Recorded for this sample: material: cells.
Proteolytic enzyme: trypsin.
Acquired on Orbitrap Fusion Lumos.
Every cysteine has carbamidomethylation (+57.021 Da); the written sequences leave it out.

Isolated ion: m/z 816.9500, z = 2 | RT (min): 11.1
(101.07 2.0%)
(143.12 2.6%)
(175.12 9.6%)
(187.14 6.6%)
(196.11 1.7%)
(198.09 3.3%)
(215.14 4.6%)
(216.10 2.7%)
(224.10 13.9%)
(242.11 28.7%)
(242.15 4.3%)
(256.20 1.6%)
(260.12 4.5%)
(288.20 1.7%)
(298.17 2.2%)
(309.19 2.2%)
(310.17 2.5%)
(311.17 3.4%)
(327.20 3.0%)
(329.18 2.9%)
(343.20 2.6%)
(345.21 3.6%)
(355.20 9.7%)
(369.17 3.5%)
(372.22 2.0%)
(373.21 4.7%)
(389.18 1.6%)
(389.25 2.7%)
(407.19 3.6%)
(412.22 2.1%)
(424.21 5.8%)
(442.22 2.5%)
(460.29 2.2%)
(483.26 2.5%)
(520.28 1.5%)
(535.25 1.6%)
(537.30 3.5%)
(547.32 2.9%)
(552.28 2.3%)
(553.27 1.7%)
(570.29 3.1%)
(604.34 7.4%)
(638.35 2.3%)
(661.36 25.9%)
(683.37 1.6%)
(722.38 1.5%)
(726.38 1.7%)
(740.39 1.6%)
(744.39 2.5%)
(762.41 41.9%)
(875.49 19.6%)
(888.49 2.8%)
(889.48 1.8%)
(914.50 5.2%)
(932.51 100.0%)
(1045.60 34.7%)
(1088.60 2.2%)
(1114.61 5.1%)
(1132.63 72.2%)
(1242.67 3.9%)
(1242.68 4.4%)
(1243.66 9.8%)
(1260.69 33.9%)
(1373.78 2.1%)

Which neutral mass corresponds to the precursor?
In daltons, 1631.885, from (m/z − 1.00728) × 2.

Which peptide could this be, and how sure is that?
GTTLQSLGLTGGSATIR (0.99)

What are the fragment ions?
imm. Q (101.07), y(1)+ (175.12), int. TL-CO (187.14), int. QS-H2O (198.09), int. TL (215.14), int. QS (216.10), b(3)-H2O+ (242.11), int. LQ (242.15), b(3)+ (260.12), y(2)+ (288.20), int. LQS-H2O (311.17), int. LQS (329.18), int. TLQ (343.20), a(4)+ (345.21), b(4)-H2O+ (355.20), y(3)-NH3+ (372.22), b(4)+ (373.21), y(3)+ (389.25), b(5)-H2O+ (483.26), y(5)+ (547.32), b(6)-H2O+ (570.29), y(6)+ (604.34), y(7)+ (661.36), b(7)-H2O+ (683.37), b(8)-H2O+ (740.39), y(8)-H2O+ (744.39), y(8)+ (762.41), y(9)+ (875.49), y(10)-H2O+ (914.50), y(10)+ (932.51), y(11)+ (1045.60), y(12)-H2O+ (1114.61), y(12)+ (1132.63), y(13)-H2O+ (1242.68), y(13)-NH3+ (1243.66), y(13)+ (1260.69), y(14)+ (1373.78)

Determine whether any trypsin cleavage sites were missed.
Zero.

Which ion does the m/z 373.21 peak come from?
For m/z 373.21, the assignment is b(4)+: the first 4 residues (GTTL), charge 1+.

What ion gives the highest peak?
The ion observed at m/z 932.51 is y(10)+. It represents the last 10 residues (GLTGGSATIR), charge 1+.

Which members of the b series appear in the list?
b3 and b4.